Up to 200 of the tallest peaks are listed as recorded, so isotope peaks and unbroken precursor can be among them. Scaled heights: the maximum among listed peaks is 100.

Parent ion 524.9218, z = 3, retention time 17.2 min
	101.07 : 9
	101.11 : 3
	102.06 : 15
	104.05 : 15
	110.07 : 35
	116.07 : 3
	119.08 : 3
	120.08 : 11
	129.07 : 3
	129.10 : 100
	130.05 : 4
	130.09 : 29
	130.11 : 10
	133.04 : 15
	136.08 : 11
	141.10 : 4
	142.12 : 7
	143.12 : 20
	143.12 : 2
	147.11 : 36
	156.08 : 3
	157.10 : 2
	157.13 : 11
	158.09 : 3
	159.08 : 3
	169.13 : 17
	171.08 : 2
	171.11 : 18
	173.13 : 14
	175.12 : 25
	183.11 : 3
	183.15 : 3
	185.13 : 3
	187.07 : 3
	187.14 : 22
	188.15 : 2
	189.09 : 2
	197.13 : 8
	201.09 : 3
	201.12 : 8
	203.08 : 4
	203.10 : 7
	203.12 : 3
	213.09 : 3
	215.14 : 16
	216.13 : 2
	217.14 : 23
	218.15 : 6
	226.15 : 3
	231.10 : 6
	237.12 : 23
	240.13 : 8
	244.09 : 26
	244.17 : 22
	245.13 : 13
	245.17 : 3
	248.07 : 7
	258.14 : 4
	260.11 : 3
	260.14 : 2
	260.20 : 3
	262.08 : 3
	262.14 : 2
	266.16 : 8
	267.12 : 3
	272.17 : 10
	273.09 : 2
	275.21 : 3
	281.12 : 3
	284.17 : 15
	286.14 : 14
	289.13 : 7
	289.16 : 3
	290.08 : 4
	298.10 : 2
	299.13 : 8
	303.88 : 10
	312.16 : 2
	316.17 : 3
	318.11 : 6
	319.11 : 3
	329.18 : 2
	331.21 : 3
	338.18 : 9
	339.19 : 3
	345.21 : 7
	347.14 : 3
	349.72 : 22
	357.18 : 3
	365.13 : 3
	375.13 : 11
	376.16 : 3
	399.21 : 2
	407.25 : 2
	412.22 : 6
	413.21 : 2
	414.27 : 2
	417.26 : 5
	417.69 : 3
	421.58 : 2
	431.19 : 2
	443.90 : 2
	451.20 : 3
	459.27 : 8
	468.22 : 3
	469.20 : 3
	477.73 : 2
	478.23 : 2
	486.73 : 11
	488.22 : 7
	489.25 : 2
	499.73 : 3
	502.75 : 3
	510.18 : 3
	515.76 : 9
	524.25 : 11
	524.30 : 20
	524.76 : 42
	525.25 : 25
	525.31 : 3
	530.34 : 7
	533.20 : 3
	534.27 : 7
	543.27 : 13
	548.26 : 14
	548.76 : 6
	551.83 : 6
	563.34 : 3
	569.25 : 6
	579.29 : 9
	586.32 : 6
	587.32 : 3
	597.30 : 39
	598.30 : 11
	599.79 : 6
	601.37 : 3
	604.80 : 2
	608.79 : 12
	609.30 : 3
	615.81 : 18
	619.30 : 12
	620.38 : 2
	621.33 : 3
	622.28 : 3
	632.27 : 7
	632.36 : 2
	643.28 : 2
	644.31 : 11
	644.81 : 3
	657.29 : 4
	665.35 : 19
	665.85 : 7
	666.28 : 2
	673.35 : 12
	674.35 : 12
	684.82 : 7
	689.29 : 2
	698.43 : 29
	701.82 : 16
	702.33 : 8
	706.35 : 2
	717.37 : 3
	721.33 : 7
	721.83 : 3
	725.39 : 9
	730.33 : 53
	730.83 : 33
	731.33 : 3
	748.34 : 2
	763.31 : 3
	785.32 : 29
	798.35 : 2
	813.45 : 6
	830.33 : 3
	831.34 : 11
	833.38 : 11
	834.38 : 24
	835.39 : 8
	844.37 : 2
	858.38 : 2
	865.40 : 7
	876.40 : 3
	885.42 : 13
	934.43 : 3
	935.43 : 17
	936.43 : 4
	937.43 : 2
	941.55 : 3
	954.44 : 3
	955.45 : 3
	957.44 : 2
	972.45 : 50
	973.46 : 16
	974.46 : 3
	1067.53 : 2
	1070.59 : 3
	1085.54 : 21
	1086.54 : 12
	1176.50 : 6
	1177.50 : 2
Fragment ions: 147.11 [y1], 284.17 [y2], 413.21 [y3], 597.30 [y5], 725.39 [y6], 885.42 [y7], 972.45 [y8], 486.73 [y8++], 1085.54 [y9], 543.27 [y9++], 608.79 [y10++], 644.31 [y11++], 701.82 [y12++], 468.22 [y12+++], 730.33 [y13++], 171.11 [b2], 286.14 [b3], 357.18 [b4], 488.22 [b5], 129.10 [y1-H2O], 130.09 [y1-NH3], 266.16 [y2-H2O], 579.29 [y5-H2O], 954.44 [y8-H2O], 477.73 [y8-H2O++], 1067.53 [y9-H2O], 534.27 [y9-H2O++], 599.79 [y10-H2O++], 721.33 [y13-H2O++], 143.12 [a2], 258.14 [a3], 329.18 [a4], 244.09 [GDA internal], 316.17 [AML internal], 318.11 [DAM internal], 375.13 [GDAM internal], 376.16 [SC[+57.0215]K internal], 431.19 [DAML internal], 451.20 [PSEH internal], 101.11 [imm K], 102.06 [imm E], 104.05 [imm M], 110.07 [imm H], 133.04 [imm C(cam)], 130.11 [y1-H2O isotope], 478.23 [y8-H2O++ isotope], 598.30 [y5 isotope], 609.30 [y10++ isotope], 644.81 [y11++ isotope], 702.33 [y12++ isotope], 721.83 [y13-H2O++ isotope], 730.83 [y13++ isotope], 731.33 [y13++ 2nd isotope], 955.45 [y8-H2O isotope], 973.46 [y8 isotope], 974.46 [y8 2nd isotope], 1086.54 [y9 isotope]
Suggested sequence: LGDAMLSC[+57.0215]KPSEHK [0.99]
Elemental formula: C65H109N19O22S2
Precursor error: -0.0 ppm
Explained intensity: 44%
Cleavages seen: 12 of 13
From protein: F-box only protein 40 (FBXO40, Q9UH90)
Residues: 363-376

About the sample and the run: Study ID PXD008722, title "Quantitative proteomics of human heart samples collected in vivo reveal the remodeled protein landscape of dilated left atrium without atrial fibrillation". Origin (species): Homo sapiens. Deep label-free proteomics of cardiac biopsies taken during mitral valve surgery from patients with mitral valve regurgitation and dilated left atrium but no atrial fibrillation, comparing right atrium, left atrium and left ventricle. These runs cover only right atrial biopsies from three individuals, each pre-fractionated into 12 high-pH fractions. The proteins were cleaved with trypsin. Measured on Q Exactive (HCD).